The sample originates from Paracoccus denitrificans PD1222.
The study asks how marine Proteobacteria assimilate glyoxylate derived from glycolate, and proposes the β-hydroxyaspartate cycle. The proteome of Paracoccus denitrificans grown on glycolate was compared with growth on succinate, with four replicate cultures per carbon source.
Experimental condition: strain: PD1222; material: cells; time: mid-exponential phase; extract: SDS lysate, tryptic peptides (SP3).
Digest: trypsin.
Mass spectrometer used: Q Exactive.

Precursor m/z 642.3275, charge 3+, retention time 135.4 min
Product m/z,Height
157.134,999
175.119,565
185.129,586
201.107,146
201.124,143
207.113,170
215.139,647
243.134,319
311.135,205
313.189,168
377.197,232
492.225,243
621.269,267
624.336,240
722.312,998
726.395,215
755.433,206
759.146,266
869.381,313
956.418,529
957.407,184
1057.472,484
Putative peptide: LEQALSLLTSFTEDMAR 99%
Modifications: none
Theoretical neutral mass: 1923.9612 Da
Matched intensity: 88%
Backbone bonds with an ion: 10 of 16
Neutral mass: 1923.961 Da
Order not fixed by the main ion series: L1-E2, Q3-L7, M15-A16
Labelled peaks: {"int. AL-CO": 157.134, "y_6": 722.312, "a_2": 215.139, "int. AL": 185.129, "y_1": 175.119, "y_8": 956.418, "y_9": 1057.472, "b_2": 243.134, "y_7": 869.381, "y_5": 621.269, "y_4": 492.225, "b_6-H2O": 624.336, "y_3": 377.197, "b_7": 755.433, "y_5++": 311.135, "int. QAL": 313.189, "int. LS": 201.124}